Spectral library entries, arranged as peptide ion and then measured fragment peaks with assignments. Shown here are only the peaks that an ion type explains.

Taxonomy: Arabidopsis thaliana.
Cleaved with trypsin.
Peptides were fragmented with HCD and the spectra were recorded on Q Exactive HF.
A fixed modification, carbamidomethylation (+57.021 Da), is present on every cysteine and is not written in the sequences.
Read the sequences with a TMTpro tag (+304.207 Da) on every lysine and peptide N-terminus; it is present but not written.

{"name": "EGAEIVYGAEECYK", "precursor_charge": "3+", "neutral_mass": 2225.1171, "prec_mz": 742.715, "mz_values": [136.08, 434.25, 451.32, 614.38, 691.36, 774.41, 804.44, 903.52], "intensity_values": [100, 22, 90, 37, 92, 27, 97, 52], "label": ["Y immonium", "b1", "y1", "y2", "b4", "y3", "b5", "b6"]}
Assignment confidence: 99%

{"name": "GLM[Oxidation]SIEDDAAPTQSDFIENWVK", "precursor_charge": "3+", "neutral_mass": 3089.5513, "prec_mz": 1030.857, "mz_values": [101.07, 120.08, 181.10, 199.11, 305.21, 309.16, 327.17, 360.10, 362.24, 414.20, 451.32, 475.32, 529.22, 550.39, 622.35, 676.29, 691.38, 709.39, 736.47, 758.47, 822.47, 850.51, 951.51, 979.55, 1002.54, 1066.54, 1092.64, 1117.57, 1181.57, 1188.60, 1252.60, 1259.64, 1323.64], "intensity_values": [7, 10, 6, 8, 10, 13, 18, 8, 7, 7, 100, 16, 27, 70, 21, 9, 12, 25, 27, 6, 26, 21, 10, 23, 8, 9, 8, 15, 19, 15, 27, 21, 42], "label": ["Q immonium", "F immonium", "int(PT-H2O)", "int(PT)", "cleaved tag", "int(PTQ-H2O)", "int(PTQ)", "int(EDD)", "b1", "int(PTQS)", "y1", "b2", "int(PTQSD)", "y2", "b3", "int(PTQSDF)", "b4-H2O", "b4", "y3", "b5-CH4SO", "b5", "y4", "b6", "y5", "b7-CH4SO", "b7", "y6", "b8-CH4SO", "b8", "b9-CH4SO", "b9", "b10-CH4SO", "b10"]}
Assignment confidence: 99%

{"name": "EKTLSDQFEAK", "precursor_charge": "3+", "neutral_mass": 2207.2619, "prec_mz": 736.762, "mz_values": [305.21, 433.78, 434.26, 451.32, 484.31, 522.36, 540.85, 584.37, 633.39, 641.88, 651.40, 705.91, 779.44, 798.47, 843.96], "intensity_values": [49, 14, 43, 88, 26, 100, 23, 15, 12, 99, 62, 38, 14, 40, 23], "label": ["cleaved tag", "b2++", "b1", "y1", "b3++", "y2", "b4++", "b5++", "y3-H2O", "b6++", "y3", "b7++", "b8++", "y4", "b9++"]}
Assignment confidence: 99%

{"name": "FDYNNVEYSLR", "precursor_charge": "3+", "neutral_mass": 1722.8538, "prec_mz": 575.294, "mz_values": [102.06, 120.08, 136.08, 175.12, 305.21, 452.28, 538.30, 567.31, 649.33, 667.34, 730.37, 844.42], "intensity_values": [50, 81, 100, 37, 55, 20, 34, 74, 12, 42, 19, 19], "label": ["E immonium", "F immonium", "Y immonium", "y1", "cleaved tag", "b1", "y4", "b2", "y5-H2O", "y5", "b3", "b4"]}
Assignment confidence: 99%

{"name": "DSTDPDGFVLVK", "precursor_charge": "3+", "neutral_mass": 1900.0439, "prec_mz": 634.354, "mz_values": [120.08, 213.09, 270.11, 305.21, 420.24, 451.32, 550.39, 608.32, 663.47, 723.35, 935.43, 992.45], "intensity_values": [71, 17, 14, 23, 8, 100, 36, 5, 19, 56, 7, 27], "label": ["F immonium", "int(DP)", "int(PDG)", "cleaved tag", "b1", "y1", "y2", "b3", "y3", "b4", "b6", "b7"]}
Assignment confidence: 99%

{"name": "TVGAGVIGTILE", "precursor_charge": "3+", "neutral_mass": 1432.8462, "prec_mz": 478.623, "mz_values": [102.06, 148.06, 159.08, 199.18, 227.18, 254.15, 261.15, 272.16, 305.21, 385.24, 406.26, 505.33, 562.35, 633.39, 690.41, 761.49, 789.48], "intensity_values": [20, 58, 5, 4, 4, 33, 18, 12, 7, 5, 18, 18, 35, 17, 100, 16, 61], "label": ["E immonium", "y1", "int(GT)", "int(IL-CO)", "int(IL)", "int(IGT-H2O)", "y2", "int(IGT)", "cleaved tag", "int(IGTI)", "b1", "b2", "b3", "b4", "b5", "a6", "b6"]}
Assignment confidence: 99%